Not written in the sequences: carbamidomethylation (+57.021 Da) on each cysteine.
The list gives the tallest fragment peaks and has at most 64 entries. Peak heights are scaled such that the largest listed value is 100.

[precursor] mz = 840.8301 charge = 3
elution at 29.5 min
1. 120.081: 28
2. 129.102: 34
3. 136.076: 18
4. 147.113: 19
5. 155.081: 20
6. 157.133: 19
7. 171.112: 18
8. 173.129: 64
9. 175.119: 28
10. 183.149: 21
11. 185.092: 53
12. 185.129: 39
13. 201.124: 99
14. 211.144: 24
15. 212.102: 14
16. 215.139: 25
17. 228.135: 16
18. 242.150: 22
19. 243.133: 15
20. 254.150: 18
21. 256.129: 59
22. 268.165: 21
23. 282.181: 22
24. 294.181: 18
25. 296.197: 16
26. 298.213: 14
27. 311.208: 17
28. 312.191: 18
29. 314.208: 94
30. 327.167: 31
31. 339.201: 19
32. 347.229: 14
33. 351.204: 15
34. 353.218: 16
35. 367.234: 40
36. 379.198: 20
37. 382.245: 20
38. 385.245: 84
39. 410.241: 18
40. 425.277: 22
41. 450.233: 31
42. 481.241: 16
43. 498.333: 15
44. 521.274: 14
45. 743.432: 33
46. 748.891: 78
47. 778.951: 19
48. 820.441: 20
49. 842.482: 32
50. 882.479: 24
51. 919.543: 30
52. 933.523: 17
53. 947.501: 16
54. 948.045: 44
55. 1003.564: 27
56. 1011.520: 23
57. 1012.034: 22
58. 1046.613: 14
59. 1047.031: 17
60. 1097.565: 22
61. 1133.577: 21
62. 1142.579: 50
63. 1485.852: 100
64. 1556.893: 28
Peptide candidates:
* SLLALQGPLAAPTLQLLTKEDLSK, almost certain
Explained intensity: 59% | Bonds covered: 13 of 23 | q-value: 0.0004 | Protein: Aminomethyltransferase (LOC100824957, I1J202) | Residues: 183-206 | Organism: Brachypodium distachyon | Observed mass: 2519.468 Da | Stretches of unproven order: S1-L2, P8-A10, P12-Q15, T18-D21, L22-S23
Peak assignments:
y1-18	129.102
y1	147.113
int GP	155.081
int LA-28	157.133
a2	173.129
int PL-28	183.149
int LA	185.129
b2	201.124
int PL	211.144
int TL	215.139
int LQ	242.150
int GPL	268.165
int PLA	282.181
int PTL-18	294.181
b3-18	296.197
int LLA	298.213
int PTL	312.191
b3	314.208
int GPLA	339.201
y3	347.229
int PLAA	353.218
b4-18	367.234
b4	385.245
b5	498.333
y13(2+)	743.432
y14(2+)	778.951
y7	820.441
y17(2+)	919.543
y8	933.523
y18(2+)	948.045
y19-17(2+)	1003.564
y9	1046.613
y13	1485.852
y14	1556.893

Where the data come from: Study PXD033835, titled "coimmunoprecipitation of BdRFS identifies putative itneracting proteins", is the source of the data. Organism(s): Brachypodium distachyon. Recorded for this sample: material: leaf; health: healthy; extract: co-immunoprecipitation eluate, in-gel trypsin digest. Cleaved with trypsin. Fragmentation: HCD; instrument: Q Exactive HF.